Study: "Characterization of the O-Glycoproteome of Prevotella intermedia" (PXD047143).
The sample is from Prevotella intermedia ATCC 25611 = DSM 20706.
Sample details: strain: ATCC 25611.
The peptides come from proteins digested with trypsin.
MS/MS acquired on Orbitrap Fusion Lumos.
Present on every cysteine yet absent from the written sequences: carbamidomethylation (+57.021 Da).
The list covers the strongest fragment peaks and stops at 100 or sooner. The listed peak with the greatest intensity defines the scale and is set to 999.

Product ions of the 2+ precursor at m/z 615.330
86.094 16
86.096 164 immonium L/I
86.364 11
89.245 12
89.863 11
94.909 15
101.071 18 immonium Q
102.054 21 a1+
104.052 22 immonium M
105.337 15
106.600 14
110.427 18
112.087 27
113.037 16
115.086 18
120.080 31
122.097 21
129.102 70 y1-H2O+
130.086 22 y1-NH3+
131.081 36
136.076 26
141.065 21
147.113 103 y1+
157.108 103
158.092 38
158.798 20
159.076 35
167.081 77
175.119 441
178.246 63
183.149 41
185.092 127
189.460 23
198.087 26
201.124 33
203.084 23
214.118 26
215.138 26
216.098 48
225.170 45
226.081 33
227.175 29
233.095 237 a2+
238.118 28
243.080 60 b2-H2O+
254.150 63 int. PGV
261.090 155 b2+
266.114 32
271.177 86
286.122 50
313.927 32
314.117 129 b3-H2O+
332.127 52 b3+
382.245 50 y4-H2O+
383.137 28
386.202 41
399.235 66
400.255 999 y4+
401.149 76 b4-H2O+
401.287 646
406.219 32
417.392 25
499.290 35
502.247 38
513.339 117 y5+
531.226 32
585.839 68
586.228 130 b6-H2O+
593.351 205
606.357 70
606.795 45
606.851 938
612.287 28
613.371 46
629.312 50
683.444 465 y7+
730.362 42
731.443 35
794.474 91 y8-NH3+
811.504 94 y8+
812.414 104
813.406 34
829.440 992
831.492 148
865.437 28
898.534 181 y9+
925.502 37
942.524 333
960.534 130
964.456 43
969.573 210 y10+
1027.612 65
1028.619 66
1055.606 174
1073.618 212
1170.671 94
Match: EMASQGLIPGVK
Match probability: 99%
Next best: none
PTMs: none
Elemental formula: C53H92N14O17S
Theoretical neutral mass: 1228.6486 Da
Backbone bonds with an ion: 7 of 11
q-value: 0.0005
Measured neutral mass: 1228.645 Da
Order not fixed by the main ion series: E1-M2, G6-L7, P9-V11
Apparently also in the isolation window: ASLNITPGWNR [z=2] - b2+ 159.08, y1+ 175.12, b4+ 386.20, b5+ 499.29, y5+ 629.31, y6+ 730.36